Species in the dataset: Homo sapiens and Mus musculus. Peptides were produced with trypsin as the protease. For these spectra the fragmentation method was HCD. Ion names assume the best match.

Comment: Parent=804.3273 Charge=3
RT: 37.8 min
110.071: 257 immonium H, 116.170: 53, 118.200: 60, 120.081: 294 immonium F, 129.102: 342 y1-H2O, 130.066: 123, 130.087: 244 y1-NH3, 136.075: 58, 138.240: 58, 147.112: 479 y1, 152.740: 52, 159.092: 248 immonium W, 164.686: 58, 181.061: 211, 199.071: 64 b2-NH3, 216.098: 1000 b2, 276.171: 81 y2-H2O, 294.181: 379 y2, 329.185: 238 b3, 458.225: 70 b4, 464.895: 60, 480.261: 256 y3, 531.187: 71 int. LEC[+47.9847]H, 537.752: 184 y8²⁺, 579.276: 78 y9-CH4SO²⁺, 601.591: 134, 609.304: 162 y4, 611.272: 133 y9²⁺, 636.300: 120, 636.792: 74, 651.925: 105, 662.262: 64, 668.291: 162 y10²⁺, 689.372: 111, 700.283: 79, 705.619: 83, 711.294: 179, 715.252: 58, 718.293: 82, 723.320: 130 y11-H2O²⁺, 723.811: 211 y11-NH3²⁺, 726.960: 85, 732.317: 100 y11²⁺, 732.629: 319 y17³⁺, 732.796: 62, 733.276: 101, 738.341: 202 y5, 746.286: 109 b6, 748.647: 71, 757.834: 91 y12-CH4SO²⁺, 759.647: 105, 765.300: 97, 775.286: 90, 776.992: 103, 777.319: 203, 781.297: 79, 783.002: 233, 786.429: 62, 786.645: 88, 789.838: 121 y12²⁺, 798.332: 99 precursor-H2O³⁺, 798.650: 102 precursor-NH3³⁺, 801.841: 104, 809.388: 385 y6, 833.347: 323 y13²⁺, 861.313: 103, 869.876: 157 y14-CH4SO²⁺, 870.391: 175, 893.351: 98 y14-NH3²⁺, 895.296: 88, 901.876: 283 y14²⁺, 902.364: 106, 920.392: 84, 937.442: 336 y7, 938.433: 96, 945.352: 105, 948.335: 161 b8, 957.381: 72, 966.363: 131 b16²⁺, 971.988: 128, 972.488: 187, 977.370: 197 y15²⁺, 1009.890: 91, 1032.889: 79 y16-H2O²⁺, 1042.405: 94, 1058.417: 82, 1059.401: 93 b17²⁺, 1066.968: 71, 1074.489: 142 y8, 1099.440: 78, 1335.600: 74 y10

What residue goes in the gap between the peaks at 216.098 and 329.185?
The residue matching the gap of 113.087 is leucine or isoleucine (L/I), residue mass 113.084.

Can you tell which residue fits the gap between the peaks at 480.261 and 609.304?
The interval measures 129.043 and matches glutamate (E), residue mass 129.043.

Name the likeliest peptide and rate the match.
{"SQLEC[+47.9847]HSDQNM[+15.9949]HQAEEWFK": "fairly high, 90%"}